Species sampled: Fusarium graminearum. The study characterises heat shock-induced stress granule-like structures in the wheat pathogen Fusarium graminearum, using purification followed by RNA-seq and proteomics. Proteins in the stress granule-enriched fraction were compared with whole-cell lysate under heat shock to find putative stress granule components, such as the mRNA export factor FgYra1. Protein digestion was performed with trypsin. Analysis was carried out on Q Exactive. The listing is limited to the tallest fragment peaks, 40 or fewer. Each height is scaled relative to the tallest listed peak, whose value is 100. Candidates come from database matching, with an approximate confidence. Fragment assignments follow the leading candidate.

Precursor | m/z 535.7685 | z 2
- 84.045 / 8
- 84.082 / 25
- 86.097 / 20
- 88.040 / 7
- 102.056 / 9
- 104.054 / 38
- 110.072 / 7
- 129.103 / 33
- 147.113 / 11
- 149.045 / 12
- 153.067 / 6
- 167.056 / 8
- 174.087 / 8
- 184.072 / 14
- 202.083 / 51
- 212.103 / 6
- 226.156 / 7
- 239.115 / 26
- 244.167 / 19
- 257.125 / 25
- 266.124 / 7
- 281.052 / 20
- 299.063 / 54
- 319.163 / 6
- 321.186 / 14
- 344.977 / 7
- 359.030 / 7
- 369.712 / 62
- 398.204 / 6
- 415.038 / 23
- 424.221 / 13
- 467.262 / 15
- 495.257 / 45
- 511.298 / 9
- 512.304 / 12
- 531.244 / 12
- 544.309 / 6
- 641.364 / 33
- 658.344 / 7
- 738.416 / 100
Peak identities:
147.113: y1 +K
244.167: y2 +P
544.309: y6
641.364: y7 +P
321.186: y7++
738.416: y8 +P
369.712: y8++
202.083: b3 +GGS
129.103: y1-H2O
226.156: y2-H2O
184.072: b3-H2O
174.087: a3
398.204: internal PSAAA
424.221: internal PPSAA
495.257: internal PPSAAA
84.082: immonium K-NH3
104.054: immonium M
Match: GGSMPPSAAAPK - 0.99
PTMs: none; Chemical formula: C45H75N13O15S; Theoretical neutral mass: 1069.5226 Da; Mass error: -0.2 ppm; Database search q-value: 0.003; Species: Gibberella zeae; Observed mass: 1069.522 Da